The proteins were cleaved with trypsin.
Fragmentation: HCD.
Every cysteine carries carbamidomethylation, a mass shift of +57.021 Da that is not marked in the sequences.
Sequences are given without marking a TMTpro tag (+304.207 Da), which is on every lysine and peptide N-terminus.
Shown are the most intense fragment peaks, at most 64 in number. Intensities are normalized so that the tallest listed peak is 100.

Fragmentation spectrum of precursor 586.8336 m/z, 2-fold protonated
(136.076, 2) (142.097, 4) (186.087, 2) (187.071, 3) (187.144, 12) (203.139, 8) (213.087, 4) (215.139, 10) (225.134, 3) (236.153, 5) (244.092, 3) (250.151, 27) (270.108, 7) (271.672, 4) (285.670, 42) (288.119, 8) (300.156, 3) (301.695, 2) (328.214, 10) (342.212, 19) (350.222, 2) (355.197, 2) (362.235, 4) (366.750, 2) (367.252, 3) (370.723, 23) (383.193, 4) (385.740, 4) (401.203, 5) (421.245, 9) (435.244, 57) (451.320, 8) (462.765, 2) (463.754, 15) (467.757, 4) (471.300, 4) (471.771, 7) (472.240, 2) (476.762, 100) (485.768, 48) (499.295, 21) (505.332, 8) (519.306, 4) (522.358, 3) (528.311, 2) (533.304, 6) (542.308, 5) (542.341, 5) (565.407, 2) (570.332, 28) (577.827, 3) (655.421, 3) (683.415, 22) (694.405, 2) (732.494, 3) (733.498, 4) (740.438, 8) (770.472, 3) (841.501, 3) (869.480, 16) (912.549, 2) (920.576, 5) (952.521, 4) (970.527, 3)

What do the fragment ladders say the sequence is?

The 2+ precursor at m/z 586.8336 corresponds to a neutral mass of 1171.653 Da.

b series, N-terminal end first, starting from the mass of a proton (1.007):
b1 362.235: +361.228 = G with the terminal +304.21
b2 499.295: +137.060 = H
b3 570.332: +71.037 = A
b4 683.415: +113.083 = L/I
b5 740.438: +57.023 = G
b6 869.480: +129.042 = E
b7 970.527: +101.047 = T
MH+ less water exceeds the last b ion by 184.12, corresponding to a gap that fits A + L/I (order open)

The steps fix GHALGET[gap 184.12], where a mass stands for residues that they leave open. Mass does not tell L from I, so L stands for either.

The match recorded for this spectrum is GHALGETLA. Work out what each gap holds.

184.12 Da is LA, whose residues add up to 184.121.
Peptide mass: 1171.652 Da (calculated).

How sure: 99%
Peak identities: 203.139 is y2, 362.235 is b1, 499.295 is b2, 570.332 is b3, 683.415 is b4, 342.212 is b4++, 740.438 is b5, 370.723 is b5++, 869.480 is b6, 435.244 is b6++, 970.527 is b7, 485.768 is b7++, 542.308 is b8++, 472.240 is y5-H2O, 952.521 is b7-H2O, 476.762 is b7-H2O++, 533.304 is b8-H2O++, 471.300 is a2, 542.341 is a3, 655.421 is a4, 577.827 is precursor-H2O++, 187.071 is int GE, 187.144 is int TL-CO, 215.139 is int TL, 270.108 is int GET-H2O, 288.119 is int GET, 300.156 is int LGE, 401.203 is int LGET